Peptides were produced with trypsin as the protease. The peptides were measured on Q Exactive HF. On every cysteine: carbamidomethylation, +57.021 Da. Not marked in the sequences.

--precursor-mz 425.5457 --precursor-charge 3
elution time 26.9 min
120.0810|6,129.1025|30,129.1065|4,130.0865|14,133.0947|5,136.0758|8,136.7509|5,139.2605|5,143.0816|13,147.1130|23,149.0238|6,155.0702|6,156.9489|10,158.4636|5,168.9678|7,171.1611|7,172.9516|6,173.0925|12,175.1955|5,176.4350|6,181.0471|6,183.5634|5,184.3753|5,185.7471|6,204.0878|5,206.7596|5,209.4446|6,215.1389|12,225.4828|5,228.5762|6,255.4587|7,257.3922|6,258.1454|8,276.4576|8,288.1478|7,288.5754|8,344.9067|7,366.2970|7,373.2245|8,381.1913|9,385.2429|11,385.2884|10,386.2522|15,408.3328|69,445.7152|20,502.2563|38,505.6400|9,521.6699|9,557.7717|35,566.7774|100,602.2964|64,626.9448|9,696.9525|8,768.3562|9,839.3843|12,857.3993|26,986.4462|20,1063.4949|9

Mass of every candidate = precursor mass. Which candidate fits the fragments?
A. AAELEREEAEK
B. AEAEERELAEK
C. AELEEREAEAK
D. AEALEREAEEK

A, AAELEREEAEK. b and y ions matched: 7 for A, 3 for B, 3 for C and 5 for D.

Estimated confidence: 0.99
Peak labels: y1 = 147.1130; y6++ = 381.1913; y7++ = 445.7152; y8++ = 502.2563; y9++ = 566.7774; y10++ = 602.2964; b2 = 143.0816; y1-H2O = 129.1025; y1-NH3 = 130.0865; y2-H2O = 258.1454; y9-H2O++ = 557.7717